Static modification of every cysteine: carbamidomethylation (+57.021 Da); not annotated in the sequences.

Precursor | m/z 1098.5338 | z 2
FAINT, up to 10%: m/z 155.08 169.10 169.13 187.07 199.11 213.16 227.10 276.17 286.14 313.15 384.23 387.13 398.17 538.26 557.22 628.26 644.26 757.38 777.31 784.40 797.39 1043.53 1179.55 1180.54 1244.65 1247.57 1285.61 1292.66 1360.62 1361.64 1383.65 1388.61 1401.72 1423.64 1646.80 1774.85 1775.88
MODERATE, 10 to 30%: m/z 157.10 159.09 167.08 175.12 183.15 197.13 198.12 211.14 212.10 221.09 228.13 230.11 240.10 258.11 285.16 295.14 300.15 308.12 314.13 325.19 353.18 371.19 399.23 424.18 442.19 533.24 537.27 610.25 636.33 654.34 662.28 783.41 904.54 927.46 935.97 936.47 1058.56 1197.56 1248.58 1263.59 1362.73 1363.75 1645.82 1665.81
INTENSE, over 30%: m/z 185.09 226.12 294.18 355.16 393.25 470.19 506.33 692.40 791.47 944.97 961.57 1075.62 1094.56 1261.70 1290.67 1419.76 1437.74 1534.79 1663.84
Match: YGSPQEDGTWNGLVGELVFK
Probability: 99%
Theoretical neutral mass: 2195.0535 Da; Share of listed intensity explained: 65%; Bond coverage: 15 of 19; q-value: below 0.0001; Precursor neutral mass: 2195.053 Da; Residues whose order the peaks leave open: Y1-G2, P4-Q5, G15-E16, F19-K20
Marked peaks: 157.10 int VG | 159.09 Imm-W | 167.08 int SP-H2O | 185.09 int SP | 187.07 int GE | 198.12 int PQ-CO | 213.16 int LV | 221.09 b2 | 226.12 int PQ | 230.11 int QE-CO | 240.10 int QE-H2O | 258.11 int QE | 276.17 y2-H2O | 285.16 int NGL | 286.14 int VGE | 294.18 y2 | 295.14 int SPQ-H2O | 300.15 int GEL | 308.12 b3 | 313.15 int SPQ | 355.16 int PQE | 384.23 int NGLV | 393.25 y3 | 399.23 int LVGE | 442.19 int SPQE | 470.19 int PQED | 506.33 y4 | 533.24 b5 | 628.26 int PQEDGT | 644.26 b6-H2O | 662.28 b6 | 692.40 y6 | 777.31 b7 | 791.47 y7 | 904.54 y8 | 935.97 y17-H2O^2 | 936.47 y17-NH3^2 | 944.97 y17^2 | 961.57 y9 | 1075.62 y10 | 1244.65 y11-NH3 | 1261.70 y11 | 1362.73 y12 | 1419.76 y13 | 1534.79 y14 | 1645.82 y15-H2O | 1646.80 y15-NH3 | 1663.84 y15 | 1774.85 y16-NH3

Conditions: This sample is of Mus musculus origin. The sample: genotype: wild type. The digesting enzyme was trypsin. The mass spectrometer used was Q Exactive Plus, with HCD as the fragmentation method.